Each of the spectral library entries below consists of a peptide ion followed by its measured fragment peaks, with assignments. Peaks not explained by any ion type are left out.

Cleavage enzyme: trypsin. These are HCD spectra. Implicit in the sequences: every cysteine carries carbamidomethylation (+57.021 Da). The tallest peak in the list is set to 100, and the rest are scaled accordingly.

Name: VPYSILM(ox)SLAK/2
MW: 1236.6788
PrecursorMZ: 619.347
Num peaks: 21
86.097 100 immonium L/I
104.053 5 immonium M
129.102 46 y1-H2O
130.086 12 y1-NH3
136.076 60 immonium Y
147.113 16 y1
169.134 20 a2
197.128 15 b2
201.123 19 y2-NH3
218.151 8 y2
330.147 8 internal PYS-H2O
348.156 11 internal PYS
418.266 5 y4
501.303 4 y5-CH4SO
565.298 4 y5
614.386 6 y6-CH4SO
678.385 6 y6
814.501 12 y8-CH4SO
878.497 10 y8
977.568 6 y9-CH4SO
1041.553 5 y9
Match confidence: 99%

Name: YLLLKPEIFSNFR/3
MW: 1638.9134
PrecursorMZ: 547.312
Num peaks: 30
120.081 30 immonium F
136.076 100 immonium Y
158.092 4 y1-NH3
175.119 8 y1
199.107 5 internal PE-CO
199.180 9 internal LL-CO
202.082 2 internal SN
226.156 1 internal KP
227.102 9 internal PE
227.175 5 internal LL
242.186 5 internal LK
249.160 27 a2
262.119 2 internal NF
277.155 5 b2
305.160 2 y2-NH3
322.188 2 y2
340.187 5 internal PEI
390.240 2 b3
419.204 1 y3-NH3
436.228 2 y3
503.323 1 b4
505.256 1 y8++
523.263 6 y4
670.331 8 y5
783.416 8 y6
912.455 5 y7
991.497 2 y8-H2O
992.485 2 y8-NH3
1009.510 28 y8
1137.599 1 y9
Match confidence: 99%

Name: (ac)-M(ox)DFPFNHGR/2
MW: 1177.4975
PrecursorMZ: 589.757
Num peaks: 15
87.056 10 immonium N
88.040 6 immonium D
110.072 36 immonium H
112.087 11 immonium R-NH3
120.081 100 immonium F
158.092 12 y1-NH3
175.119 42 y1
190.053 50 b1
232.140 10 y2
241.082 12 b2-CH4SO
305.080 15 b2
364.186 9 y6++
630.309 8 y5
710.339 5 y6-NH3
727.362 28 y6
Match confidence: 99%

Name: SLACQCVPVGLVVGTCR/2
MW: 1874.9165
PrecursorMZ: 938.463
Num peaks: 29
133.043 31 immonium C(cam)
158.092 11 y1-NH3
169.133 16 internal VP-CO
171.112 6 internal GL
173.128 41 a2
175.119 36 y1
185.127 5 internal LA
197.129 17 internal VP
201.123 33 b2
232.075 22 internal AC
254.150 24 b3-H2O
270.181 6 internal VGL
272.161 16 b3
289.095 36 internal CQ
318.123 9 y2-NH3
335.151 7 y2
360.134 11 internal ACQ
367.234 17 internal PVGL
449.128 12 internal CQC
466.304 18 internal PVGLV
493.221 16 y4
592.287 13 y5
691.357 10 y6
861.465 12 y8
894.941 9 y16++
1057.581 100 y10
1156.646 13 y11
1316.666 9 y12
1317.671 10 y12 13C
Match confidence: 99%